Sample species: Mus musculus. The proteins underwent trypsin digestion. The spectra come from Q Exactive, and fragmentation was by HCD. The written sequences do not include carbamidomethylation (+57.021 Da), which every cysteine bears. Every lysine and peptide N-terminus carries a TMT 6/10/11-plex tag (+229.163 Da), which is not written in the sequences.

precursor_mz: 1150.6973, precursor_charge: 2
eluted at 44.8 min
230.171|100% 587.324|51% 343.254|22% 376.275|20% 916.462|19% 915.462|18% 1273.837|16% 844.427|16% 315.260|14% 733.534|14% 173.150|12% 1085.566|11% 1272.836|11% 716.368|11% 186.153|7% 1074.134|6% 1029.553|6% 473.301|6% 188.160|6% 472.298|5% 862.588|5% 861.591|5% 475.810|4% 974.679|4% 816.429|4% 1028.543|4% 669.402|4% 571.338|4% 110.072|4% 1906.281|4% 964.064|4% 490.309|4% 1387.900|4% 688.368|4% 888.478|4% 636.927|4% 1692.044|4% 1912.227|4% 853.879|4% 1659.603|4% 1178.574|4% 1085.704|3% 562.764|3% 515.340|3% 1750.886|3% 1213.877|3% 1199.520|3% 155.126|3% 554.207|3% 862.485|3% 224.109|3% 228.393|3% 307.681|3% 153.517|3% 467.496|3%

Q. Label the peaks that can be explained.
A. 376.275: y1 +K | 733.534: y2 +K | 861.591: y3 +Q | 974.679: y4 +L | 1272.836: y7 +GIQ | 636.927: y7²⁺ | 343.254: b1 +I | 472.298: b2 +E | 587.324: b3 +D | 716.368: b4 +E | 844.427: b5 +Q | 915.462: b6 +A | 1028.543: b7 +I | 1085.566: b8 +G | 1085.704: y5-NH3 | 315.260: a1 | 688.368: a4 | 816.429: a5 | 230.171: tag ion | 862.588: y3 M+1 | 916.462: b6 M+1 | 1273.837: y7 M+1

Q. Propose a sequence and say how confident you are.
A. IEDEQAIGIQLQKK - 0.99

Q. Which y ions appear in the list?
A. y1, y2, y3, y4 and y7.

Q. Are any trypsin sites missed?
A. It contains 1, located after K13.

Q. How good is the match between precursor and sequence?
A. Against the calculated m/z of 1150.6933, the error is +3.5 ppm.

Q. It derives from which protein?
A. Myosin-2 (Myh2, G3UW82), residues 1101 to 1114.